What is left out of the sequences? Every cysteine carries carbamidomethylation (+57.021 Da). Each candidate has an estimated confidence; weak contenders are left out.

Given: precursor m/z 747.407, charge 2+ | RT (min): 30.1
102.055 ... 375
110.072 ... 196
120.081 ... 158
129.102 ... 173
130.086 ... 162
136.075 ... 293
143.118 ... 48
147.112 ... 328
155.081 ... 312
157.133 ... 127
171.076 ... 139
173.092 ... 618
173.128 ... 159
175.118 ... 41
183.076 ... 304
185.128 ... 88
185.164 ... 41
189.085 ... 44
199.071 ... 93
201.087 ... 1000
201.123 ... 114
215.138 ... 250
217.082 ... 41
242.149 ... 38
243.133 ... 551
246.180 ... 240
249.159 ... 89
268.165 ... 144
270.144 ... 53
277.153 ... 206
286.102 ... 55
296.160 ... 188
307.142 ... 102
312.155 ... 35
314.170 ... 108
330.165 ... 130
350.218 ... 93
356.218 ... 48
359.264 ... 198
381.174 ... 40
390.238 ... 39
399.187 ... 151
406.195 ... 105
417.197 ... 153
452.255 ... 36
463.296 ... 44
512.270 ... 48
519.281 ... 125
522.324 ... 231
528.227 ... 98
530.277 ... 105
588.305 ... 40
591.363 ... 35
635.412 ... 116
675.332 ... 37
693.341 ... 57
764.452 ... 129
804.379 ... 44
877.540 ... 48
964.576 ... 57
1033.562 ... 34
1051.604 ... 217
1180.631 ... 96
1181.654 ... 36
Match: EALESSLELYLVK
Match confidence: 0.99
Lower-ranked matches: none close
Elemental formula: C68H112N14O23
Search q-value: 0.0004
Source protein: Titin (TTN, Q8WZ42)
Position in protein: 5184-5196
Organism: Homo sapiens
Neutral mass: 1492.799 Da
Peak assignments:
147.112,y(1)
246.180,y(2)
359.264,y(3)
522.324,y(4)
635.412,y(5)
764.452,y(6)
877.540,y(7)
964.576,y(8)
1051.604,y(9)
1180.631,y(10)
201.087,b(2)
314.170,b(3)
129.102,y(1)-H2O
130.086,y(1)-NH3
183.076,b(2)-H2O
296.160,b(3)-H2O
102.055,a(1)
173.092,a(2)
157.133,internal AL-CO
173.128,internal SL-CO
185.128,internal AL
189.085,internal ES-CO
199.071,internal ES-H2O
201.123,internal SL
215.138,internal LE-CO
217.082,internal ES
243.133,internal LE
249.159,internal LY-CO
277.153,internal LY
312.155,internal LES-H2O
330.165,internal LES
356.218,internal LEL
390.238,internal LYL
406.195,internal ELY
417.197,internal LESS
519.281,internal LELY
136.075,imm. Y

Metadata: The sample material stems from Homo sapiens. Conditions of this sample: material: normal palmar fascia explant tissue; clinical group: normal (carpal tunnel surgery control). The protein sample was treated with trypsin for digestion. Mass spectrometer used: Q Exactive.